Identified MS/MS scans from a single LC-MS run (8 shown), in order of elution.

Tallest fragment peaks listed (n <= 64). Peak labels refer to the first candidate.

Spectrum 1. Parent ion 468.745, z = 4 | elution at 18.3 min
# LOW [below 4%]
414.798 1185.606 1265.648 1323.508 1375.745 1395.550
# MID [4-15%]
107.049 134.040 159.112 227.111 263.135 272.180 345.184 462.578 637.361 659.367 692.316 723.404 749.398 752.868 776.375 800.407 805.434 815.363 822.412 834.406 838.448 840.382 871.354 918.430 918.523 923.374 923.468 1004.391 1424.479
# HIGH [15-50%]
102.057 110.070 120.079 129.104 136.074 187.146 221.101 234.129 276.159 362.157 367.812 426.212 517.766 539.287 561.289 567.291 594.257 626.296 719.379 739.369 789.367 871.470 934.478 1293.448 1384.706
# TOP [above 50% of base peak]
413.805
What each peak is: 102.057 = immonium E | 110.070 = immonium H | 129.104 = y1-H2O | 136.074 = immonium Y | 276.159 = y2 | 426.212 = b4 | 517.766 = y9++ | 567.291 = y10++ | 626.296 = b6 | 739.369 = b7 | 838.448 = b8 | 871.470 = y8 | 1375.745 = y12
Proposed peptide: RPGDAEIVYASTHKAEK
Assignment confidence: 90%

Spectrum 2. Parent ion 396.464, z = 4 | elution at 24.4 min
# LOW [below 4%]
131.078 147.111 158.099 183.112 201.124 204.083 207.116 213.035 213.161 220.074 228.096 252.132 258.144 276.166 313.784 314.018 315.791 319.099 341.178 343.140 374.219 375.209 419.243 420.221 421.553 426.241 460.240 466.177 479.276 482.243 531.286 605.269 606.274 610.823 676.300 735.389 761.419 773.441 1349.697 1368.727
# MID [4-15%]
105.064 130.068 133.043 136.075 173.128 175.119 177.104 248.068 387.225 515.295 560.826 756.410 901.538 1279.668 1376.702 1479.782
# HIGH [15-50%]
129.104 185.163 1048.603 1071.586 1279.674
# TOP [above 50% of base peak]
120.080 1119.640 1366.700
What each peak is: 120.080 = immonium F | 136.075 = immonium Y | 175.119 = y1 | 207.116 = a2 | 375.209 = y9+++ | 515.295 = y4 | 531.286 = b5 | 610.823 = y10++ | 761.419 = y6
Proposed peptide: SFKPAYQFVPKDR
Assignment confidence: 90%

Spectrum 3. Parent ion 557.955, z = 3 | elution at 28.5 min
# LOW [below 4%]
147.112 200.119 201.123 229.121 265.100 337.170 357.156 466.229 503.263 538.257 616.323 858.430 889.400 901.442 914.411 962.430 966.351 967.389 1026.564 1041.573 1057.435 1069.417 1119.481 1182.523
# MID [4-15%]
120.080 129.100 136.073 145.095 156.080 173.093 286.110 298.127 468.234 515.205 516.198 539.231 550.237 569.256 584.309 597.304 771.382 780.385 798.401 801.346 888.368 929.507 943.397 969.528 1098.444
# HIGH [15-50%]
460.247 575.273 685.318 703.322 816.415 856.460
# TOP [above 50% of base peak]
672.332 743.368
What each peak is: 145.095 = a2 | 173.093 = b2 | 460.247 = y4 | 515.205 = b6-H2O | 575.273 = y5 | 672.332 = y6 | 685.318 = b8-H2O | 703.322 = b8 | 743.368 = y7 | 798.401 = b9-H2O | 816.415 = b9 | 856.460 = y8 | 929.507 = b10 | 969.528 = y9
Proposed peptide: TASSEGVALIAPDTSPR
Assignment confidence: 90%

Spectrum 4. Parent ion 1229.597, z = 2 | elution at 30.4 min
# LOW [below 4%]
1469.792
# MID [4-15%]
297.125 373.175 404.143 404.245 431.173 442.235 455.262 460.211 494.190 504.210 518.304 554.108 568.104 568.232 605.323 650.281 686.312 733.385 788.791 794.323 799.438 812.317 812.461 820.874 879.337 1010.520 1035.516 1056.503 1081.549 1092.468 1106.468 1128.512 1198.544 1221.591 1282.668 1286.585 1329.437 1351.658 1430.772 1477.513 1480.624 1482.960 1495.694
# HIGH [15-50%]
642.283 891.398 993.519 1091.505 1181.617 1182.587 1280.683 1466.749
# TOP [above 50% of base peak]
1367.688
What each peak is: 404.245 = y4 | 504.210 = b5 | 605.323 = y6 | 891.398 = b9 | 993.519 = y10 | 1091.505 = b11 | 1181.617 = y12 | 1280.683 = y13 | 1367.688 = y14 | 1466.749 = y15
Proposed peptide: MSGDLSSNVTVSVTSSTISSNVASK
Assignment confidence: 90%

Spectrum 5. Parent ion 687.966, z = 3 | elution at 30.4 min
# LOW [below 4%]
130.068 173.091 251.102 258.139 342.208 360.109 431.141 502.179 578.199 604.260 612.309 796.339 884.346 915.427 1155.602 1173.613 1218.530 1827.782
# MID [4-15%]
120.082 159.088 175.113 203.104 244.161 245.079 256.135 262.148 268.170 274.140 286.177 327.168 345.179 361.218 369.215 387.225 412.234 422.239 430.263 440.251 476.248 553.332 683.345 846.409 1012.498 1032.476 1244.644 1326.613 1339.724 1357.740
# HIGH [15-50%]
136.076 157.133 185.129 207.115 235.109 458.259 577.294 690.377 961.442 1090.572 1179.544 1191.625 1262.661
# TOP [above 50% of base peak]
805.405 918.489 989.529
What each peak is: 120.082 = immonium F | 136.076 = immonium Y | 207.115 = a2 | 235.109 = b2 | 412.234 = y3 | 612.309 = y5 | 683.345 = y6 | 846.409 = y7 | 961.442 = y8 | 1032.476 = y9 | 1179.544 = y10 | 1326.613 = y11 | 1827.782 = y16
Proposed peptide: YAADEDAFFADYAEAHQK
Assignment confidence: 99%
Further peaks fit a co-eluting peptide: IATTALDITDVSR (2+, m/z 688.37): 185.129 = b2 | 286.177 = b3 | 361.218 = y3 | 387.225 = b4 | 458.259 = b5 | 476.248 = y4 | 577.294 = y5 | 690.377 = y6 | 805.405 = y7 | 918.489 = y8 | 989.529 = y9 | 1090.572 = y10 | 1191.625 = y11 | 1262.661 = y12

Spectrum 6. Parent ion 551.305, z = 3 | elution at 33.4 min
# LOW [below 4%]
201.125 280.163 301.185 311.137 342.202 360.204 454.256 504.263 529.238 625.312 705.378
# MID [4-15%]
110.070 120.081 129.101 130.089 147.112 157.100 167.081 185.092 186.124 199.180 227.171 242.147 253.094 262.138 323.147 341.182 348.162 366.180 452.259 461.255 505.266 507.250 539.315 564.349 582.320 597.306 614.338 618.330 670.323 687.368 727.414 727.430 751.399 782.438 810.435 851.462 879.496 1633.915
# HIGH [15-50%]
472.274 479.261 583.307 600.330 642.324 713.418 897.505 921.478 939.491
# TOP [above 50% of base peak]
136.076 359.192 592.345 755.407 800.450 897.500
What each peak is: 110.070 = immonium H | 129.101 = y1-H2O | 136.076 = immonium Y | 147.112 = y1 | 167.081 = internal PS-H2O | 185.092 = internal PS | 199.180 = a2 | 227.171 = b2 | 242.147 = internal LQ | 253.094 = internal HD | 262.138 = y2 | 341.182 = y3-H2O | 359.192 = y3 | 461.255 = b4-H2O | 472.274 = y4 | 479.261 = b4 | 529.238 = internal HDLY | 539.315 = internal PSLQL | 564.349 = a5 | 582.320 = y5-H2O | 583.307 = y5-NH3 | 592.345 = b5 | 600.330 = y5 | 687.368 = b12-NH3++ | 713.418 = y6 | 727.414 = a6 | 755.407 = b6 | 782.438 = y7-H2O | 800.450 = y7 | 879.496 = y8-H2O | 897.505 = y8 | 921.478 = b8-H2O | 939.491 = b8
Proposed peptide: ILHDLYPSLQLPDK
Assignment confidence: 99%

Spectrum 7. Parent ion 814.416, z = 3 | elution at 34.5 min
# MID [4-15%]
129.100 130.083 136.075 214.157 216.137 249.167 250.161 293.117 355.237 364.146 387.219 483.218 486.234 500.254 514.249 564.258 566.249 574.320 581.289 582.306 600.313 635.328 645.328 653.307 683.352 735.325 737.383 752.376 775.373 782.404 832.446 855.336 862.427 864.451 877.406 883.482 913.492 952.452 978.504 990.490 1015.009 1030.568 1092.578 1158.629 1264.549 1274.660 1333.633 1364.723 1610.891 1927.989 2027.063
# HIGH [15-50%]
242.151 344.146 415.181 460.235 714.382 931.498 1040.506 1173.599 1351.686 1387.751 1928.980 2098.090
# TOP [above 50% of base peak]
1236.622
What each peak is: 136.075 = immonium Y | 344.146 = b3 | 415.181 = b4 | 514.249 = b5 | 574.320 = y5 | 737.383 = y6 | 877.406 = b8 | 990.490 = b9 | 1040.506 = y9 | 1236.622 = y11 | 1364.723 = y12 | 1927.989 = y17 | 2027.063 = y18 | 2098.090 = y19
Proposed peptide: DDIAVYEALSKPVSSEYVNVSR
Assignment confidence: 90%

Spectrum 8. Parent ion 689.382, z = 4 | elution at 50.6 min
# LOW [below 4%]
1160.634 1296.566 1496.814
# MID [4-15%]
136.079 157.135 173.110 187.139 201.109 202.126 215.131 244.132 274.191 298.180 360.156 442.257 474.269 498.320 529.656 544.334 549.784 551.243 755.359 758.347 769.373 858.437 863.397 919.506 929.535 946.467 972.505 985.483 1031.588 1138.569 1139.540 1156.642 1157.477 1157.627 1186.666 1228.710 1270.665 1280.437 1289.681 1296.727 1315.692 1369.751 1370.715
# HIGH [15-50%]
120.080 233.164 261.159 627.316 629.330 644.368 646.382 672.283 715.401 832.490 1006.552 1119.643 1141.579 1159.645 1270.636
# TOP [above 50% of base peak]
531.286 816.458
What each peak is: 274.191 = y2 | 474.269 = y4 | 531.286 = y5 | 549.784 = b10++ | 627.316 = b12-NH3++ | 644.368 = y6 | 715.401 = y7 | 816.458 = y8 | 929.535 = y9 | 1159.645 = y11 | 1270.636 = b12
Proposed peptide: ITGSLHM(+15.99)TIQTAVLIETLTALGAEVR
Assignment confidence: 90%

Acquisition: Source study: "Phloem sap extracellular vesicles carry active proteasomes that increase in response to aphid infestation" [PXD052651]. The biological material was derived from Cucumis melo var. momordica. Phloem sap EVs purified, processed by automated SP3 on carboxylate magnetic beads, trypsin digested; nanoLC C18 60 min gradient on TripleTOF 6600plus, data-dependent acquisition. Sample conditions: material: phloem sap extracellular vesicles. Digestion protease: trypsin. Analysis was carried out on TripleTOF 5600.